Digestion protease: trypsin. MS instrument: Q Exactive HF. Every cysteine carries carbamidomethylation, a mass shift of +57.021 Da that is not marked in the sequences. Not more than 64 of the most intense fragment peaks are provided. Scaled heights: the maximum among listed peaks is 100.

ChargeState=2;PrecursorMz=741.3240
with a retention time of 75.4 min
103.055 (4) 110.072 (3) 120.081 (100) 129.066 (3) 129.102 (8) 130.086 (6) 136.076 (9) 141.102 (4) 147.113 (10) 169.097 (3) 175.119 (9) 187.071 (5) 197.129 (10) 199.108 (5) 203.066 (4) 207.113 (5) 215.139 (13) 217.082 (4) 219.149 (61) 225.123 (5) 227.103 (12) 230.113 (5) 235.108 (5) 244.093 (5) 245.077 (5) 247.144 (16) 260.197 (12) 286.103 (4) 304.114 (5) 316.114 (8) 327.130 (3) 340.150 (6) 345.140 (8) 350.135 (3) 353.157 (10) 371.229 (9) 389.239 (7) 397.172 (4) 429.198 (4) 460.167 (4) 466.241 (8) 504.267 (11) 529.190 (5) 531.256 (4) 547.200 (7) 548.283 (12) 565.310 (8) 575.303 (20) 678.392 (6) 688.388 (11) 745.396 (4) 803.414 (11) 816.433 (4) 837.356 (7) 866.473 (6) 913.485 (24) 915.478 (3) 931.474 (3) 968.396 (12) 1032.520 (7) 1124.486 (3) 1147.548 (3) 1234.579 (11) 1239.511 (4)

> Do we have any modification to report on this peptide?
None to report.

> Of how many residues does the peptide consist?
Number of residues: 12.

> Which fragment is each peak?
175.12 is y1 +R, 548.28 is y4 +PFE, 837.36 is y6 +CE, 968.40 is y7 +M, 1124.49 is y9 +GV, 1239.51 is y10 +D, 531.26 is y4-NH3, 225.12 is b2-H2O, 340.15 is b3-H2O, 397.17 is b4-H2O, 215.14 is a2, 120.08 is imm. F

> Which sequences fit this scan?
{"EIDGVMCEPFER": "almost certain"}
Probable co-eluting peptide: VFSDTQDIADELK [z=2] - 147.11 is y1, 247.14 is b2, 260.20 is y2, 389.24 is y3, 504.27 is y4, 575.30 is y5, 688.39 is y6, 803.41 is y7, 931.47 is y8, 1032.52 is y9, 1147.55 is y10, 1234.58 is y11